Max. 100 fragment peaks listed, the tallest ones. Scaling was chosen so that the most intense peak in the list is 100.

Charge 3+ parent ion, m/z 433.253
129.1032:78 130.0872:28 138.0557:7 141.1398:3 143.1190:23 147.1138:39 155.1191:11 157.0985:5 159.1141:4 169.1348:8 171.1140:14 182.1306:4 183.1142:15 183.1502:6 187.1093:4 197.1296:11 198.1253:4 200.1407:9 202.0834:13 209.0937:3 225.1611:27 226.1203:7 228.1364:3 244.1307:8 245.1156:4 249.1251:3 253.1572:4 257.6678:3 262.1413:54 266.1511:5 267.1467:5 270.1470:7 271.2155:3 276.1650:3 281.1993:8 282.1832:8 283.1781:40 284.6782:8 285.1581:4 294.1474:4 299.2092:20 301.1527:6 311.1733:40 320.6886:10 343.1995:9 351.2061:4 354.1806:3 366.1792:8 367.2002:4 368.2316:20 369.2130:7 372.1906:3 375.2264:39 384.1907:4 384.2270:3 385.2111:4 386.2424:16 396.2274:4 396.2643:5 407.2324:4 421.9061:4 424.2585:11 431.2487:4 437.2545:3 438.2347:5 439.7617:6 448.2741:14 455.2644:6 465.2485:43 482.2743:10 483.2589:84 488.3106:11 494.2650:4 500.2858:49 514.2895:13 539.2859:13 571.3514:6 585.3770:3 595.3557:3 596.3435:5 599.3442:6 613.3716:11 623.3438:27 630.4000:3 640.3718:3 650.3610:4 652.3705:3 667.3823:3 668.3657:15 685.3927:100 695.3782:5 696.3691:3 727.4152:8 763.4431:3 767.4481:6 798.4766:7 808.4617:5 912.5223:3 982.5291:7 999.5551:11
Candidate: KAVSNINT[Dehydrated]LLDK - very likely
Explained intensity: 68%; Bonds covered: 10 of 11; Neutral mass: 1296.737 Da
Annotation: 129.1032 y1-H2O, 130.0872 y1-NH3, 143.1190 int. AV-CO, 147.1138 y1, 159.1141 int. VS-CO, 169.1348 int. T[Dehydrated]L-CO, 171.1140 int. AV, 182.1306 b2-H2O, 183.1142 b2-NH3, 187.1093 int. VS, 197.1296 int. T[Dehydrated]L, 200.1407 b2, 202.0834 int. SN, 228.1364 int. NI, 244.1307 y2-H2O, 245.1156 y2-NH3, 262.1413 y2, 271.2155 a3, 281.1993 b3-H2O, 282.1832 b3-NH3, 299.2092 b3, 301.1527 int. VSN, 311.1733 int. INT[Dehydrated], 343.1995 y6^2+, 368.2316 b4-H2O, 369.2130 b4-NH3, 372.1906 int. AVSN, 375.2264 y3, 386.2424 b4, 424.2585 int. INT[Dehydrated]L, 482.2743 b5-H2O, 483.2589 b5-NH3, 488.3106 y4, 500.2858 b5, 571.3514 y5, 585.3770 a6, 595.3557 b6-H2O, 596.3435 b6-NH3, 613.3716 b6, 667.3823 y6-H2O, 668.3657 y6-NH3, 685.3927 y6, 727.4152 b7, 798.4766 y7, 912.5223 y8, 982.5291 y9-NH3, 999.5551 y9

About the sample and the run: Enzyme used for proteolysis: trypsin. Measured on Orbitrap Exploris 480 (HCD).